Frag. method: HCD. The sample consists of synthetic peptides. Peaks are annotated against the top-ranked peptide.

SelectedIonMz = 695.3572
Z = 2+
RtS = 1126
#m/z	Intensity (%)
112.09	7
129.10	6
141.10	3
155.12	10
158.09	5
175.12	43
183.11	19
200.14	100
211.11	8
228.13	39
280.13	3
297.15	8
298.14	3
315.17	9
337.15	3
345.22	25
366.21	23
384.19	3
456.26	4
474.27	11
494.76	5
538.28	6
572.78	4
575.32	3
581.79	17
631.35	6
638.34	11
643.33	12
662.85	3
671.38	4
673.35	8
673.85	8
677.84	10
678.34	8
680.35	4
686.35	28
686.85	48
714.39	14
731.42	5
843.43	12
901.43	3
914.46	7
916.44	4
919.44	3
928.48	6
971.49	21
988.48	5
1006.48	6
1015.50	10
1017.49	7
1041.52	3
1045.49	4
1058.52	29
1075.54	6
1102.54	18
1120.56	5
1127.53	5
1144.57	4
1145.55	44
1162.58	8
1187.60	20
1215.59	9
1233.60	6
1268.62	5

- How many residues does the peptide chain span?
  13 residues.

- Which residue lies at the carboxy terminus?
  R = arginine.

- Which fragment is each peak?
  175.12 = y1 | 345.22 = y3 | 474.27 = y4 | 731.42 = y6 | 366.21 = y6++ | 494.76 = y9++ | 1075.54 = y10 | 538.28 = y10++ | 1162.58 = y11 | 581.79 = y11++ | 638.34 = y12++ | 228.13 = b2 | 315.17 = b3 | 916.44 = b9 | 1045.49 = b10 | 1215.59 = b12 | 158.09 = y1-NH3 | 456.26 = y4-H2O | 714.39 = y6-NH3 | 843.43 = y7-NH3 | 914.46 = y8-NH3 | 971.49 = y9-NH3 | 1058.52 = y10-NH3 | 1144.57 = y11-H2O | 1145.55 = y11-NH3 | 572.78 = y11-H2O++ | 211.11 = b2-NH3 | 297.15 = b3-H2O | 298.14 = b3-NH3 | 384.19 = b4-H2O | 200.14 = a2 | 1017.49 = a10 | 1187.60 = a12 | 686.35 = parent-H2O++ | 686.85 = parent-NH3++ | 112.09 = imm. R-NH3

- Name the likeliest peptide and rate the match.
  NLSSGAETREGLR
Probability: 0.99

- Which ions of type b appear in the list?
  b2, b3, b9, b10 and b12.